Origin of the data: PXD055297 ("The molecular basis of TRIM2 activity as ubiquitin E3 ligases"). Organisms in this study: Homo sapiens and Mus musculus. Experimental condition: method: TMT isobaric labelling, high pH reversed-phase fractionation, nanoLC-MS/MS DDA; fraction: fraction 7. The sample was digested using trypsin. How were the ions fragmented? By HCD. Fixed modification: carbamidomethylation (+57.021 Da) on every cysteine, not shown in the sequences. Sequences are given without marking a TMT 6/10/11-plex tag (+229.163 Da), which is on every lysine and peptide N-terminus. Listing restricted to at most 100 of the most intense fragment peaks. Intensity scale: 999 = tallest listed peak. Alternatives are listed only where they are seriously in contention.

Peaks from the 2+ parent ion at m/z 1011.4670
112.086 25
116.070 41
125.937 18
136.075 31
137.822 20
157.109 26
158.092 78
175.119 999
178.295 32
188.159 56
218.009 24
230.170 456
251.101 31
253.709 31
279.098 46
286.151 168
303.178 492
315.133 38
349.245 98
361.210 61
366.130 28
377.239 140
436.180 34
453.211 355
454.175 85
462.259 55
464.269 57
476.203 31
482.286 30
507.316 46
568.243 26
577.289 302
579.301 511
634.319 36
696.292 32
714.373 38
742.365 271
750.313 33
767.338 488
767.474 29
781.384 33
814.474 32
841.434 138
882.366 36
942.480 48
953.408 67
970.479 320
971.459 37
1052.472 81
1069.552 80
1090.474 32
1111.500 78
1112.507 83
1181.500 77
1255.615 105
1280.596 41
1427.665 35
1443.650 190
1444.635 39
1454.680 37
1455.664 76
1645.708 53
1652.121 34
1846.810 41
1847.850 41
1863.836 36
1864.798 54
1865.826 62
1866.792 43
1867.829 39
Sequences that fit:
1) FSDYVEVADAQDYDR | 0.99
Molecular formula: C86[13C]4H129N20[15N]O32 | Error: -1.1 ppm | Bond coverage: 13 of 14 | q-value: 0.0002 | Observed mass: 2020.919 Da
Peak annotations: 112.086 imm(R-NH3); 136.075 imm(Y); 157.109 y1-H2O+; 158.092 y1-NH3+; 175.119 y1+; 230.170 cleaved tag; 279.098 int. DY; 315.133 int. DAQ; 349.245 a1+; 366.130 int. SDY; 377.239 b1+; 436.180 y3-NH3+; 453.211 y3+; 464.269 b2+; 568.243 y4+; 579.301 b3+; 696.292 y5+; 714.373 a4+; 742.365 b4+; 750.313 y6-NH3+; 767.338 y6+; 841.434 b5+; 882.366 y7+; 942.480 a6+; 953.408 y8+; 970.479 b6+; 1052.472 y9+; 1069.552 b7+; 1181.500 y10+; 1255.615 b9+; 1280.596 y11+; 1443.650 y12+; 1454.680 b11+; 1645.708 y14+; 1847.850 b14+